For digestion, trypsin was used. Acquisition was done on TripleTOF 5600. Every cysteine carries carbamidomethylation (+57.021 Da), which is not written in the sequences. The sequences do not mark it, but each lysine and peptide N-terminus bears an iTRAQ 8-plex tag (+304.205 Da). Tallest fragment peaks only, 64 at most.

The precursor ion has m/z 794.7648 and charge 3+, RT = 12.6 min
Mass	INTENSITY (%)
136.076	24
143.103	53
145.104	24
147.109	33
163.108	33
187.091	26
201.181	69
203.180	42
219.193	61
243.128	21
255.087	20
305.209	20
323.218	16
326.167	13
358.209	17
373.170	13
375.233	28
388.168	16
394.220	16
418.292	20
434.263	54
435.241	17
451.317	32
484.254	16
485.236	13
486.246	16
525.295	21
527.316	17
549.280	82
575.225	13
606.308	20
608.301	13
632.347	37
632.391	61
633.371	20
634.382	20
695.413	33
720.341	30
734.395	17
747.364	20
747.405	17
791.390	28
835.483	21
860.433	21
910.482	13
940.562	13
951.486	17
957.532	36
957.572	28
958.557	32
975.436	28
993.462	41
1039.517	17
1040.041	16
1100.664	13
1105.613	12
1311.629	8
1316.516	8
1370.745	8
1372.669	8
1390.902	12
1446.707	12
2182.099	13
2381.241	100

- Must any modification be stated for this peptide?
  Nope.

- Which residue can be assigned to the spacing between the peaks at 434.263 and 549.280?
  Measured gap 115.017 versus residue mass 115.027: a match to aspartate (D).

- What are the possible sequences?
  EDGNASDKPIDSAVLSR
Reliability: 99%

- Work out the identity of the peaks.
  358.21 -> y3-NH3, 373.17 -> int(DSAV), 375.23 -> y3, 434.26 -> b1, 549.28 -> b2, 606.31 -> b3, 695.41 -> y10^2, 720.34 -> b4, 747.41 -> y7, 791.39 -> b5, 910.48 -> b12-H2O^2, 957.53 -> y9, 975.44 -> b7-H2O, 993.46 -> b7

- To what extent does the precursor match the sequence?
  By calculation the m/z is 794.7622, which means an error of +3.3 ppm.

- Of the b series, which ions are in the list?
  b1, b2, b3, b4, b5 and b7.

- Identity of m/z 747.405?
  The signal at m/z 747.405 corresponds to y7, namely the last 7 residues (DSAVLSR), charge 1+.